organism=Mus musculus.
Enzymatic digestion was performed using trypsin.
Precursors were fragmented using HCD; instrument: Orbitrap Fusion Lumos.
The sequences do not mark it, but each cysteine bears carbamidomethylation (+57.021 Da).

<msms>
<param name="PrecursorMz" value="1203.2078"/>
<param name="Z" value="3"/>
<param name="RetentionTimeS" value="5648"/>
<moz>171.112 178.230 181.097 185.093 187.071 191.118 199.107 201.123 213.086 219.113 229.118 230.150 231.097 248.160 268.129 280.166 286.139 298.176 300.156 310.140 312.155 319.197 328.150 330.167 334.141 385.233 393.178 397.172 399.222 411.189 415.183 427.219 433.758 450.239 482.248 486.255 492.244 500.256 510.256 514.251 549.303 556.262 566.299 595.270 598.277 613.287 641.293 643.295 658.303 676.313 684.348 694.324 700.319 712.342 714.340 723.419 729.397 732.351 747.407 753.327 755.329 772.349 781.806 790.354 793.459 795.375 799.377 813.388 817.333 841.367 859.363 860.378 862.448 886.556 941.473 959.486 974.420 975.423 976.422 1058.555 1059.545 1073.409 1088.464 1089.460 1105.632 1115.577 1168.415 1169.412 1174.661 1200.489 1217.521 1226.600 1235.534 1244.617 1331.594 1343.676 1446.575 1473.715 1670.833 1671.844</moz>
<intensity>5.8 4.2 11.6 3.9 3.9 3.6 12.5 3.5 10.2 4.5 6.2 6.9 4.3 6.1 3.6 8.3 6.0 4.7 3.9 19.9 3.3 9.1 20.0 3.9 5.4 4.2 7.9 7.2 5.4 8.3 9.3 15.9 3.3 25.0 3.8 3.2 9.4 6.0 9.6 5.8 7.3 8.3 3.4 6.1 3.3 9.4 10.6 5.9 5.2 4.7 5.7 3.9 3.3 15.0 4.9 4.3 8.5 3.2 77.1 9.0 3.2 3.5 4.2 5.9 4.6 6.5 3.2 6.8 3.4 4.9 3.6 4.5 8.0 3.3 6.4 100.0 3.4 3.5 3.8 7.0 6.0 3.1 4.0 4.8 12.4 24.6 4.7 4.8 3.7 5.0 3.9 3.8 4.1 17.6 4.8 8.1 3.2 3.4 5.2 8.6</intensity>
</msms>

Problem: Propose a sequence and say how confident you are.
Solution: EMTKWNS[Phospho]NDFIDAFASPTEVEGVPDPTVMATK, probable

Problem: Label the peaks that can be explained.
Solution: 248.160: y2, 319.197: y3, 450.239: y4, 549.303: y5, 747.407: y7, 959.486: y9, 1058.555: y10, 1115.577: y11, 1244.617: y12, 1343.676: y13, 1670.833: y16, 676.313: b5, 790.354: b6, 1446.575: b11, 230.150: y2-H2O, 729.397: y7-H2O, 941.473: y9-H2O, 1226.600: y12-H2O, 658.303: b5-H2O, 772.349: b6-H2O, 1168.415: b9-H2O, 841.367: b14-H3PO4^2+, 334.141: a3, 171.112: PT-CO internal, 181.097: PT-H2O internal, 185.093: SP internal, 187.071: DA internal, 191.118: AF-CO internal, 199.107: PT internal, 201.123: TV internal, 213.086: PD internal, 219.113: AF internal, 229.118: ID internal, 231.097: TE internal, 268.129: SPT-H2O internal, 280.166: PTV-H2O internal, 286.139: SPT internal, 298.176: PTV internal, 300.156: IDA internal, 310.140: PDP internal, 312.155: VPD internal, 328.150: PTE internal, 330.167: TEV internal, 411.189: PDPT internal, 415.183: SPTE internal, 427.219: PTEV internal, 500.256: PTVMA internal, 510.256: PDPTV internal, 556.262: PTEVE internal, 613.287: PTEVEG internal, 641.293: PDPTVM internal, 1169.412: b9-H2O 13C, 1671.844: y16 13C

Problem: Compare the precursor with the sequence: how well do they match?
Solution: The m/z should be 1203.2051 in theory, so the error is +2.2 ppm.

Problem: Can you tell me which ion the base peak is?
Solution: m/z 959.486 is labelled y9, which refers to the last 9 residues (PDPTVMATK), charge 1+.

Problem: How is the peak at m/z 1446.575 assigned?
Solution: Peak m/z 1446.575 -> b11: the first 11 residues (EMTKWNSNDFI), charge 1+.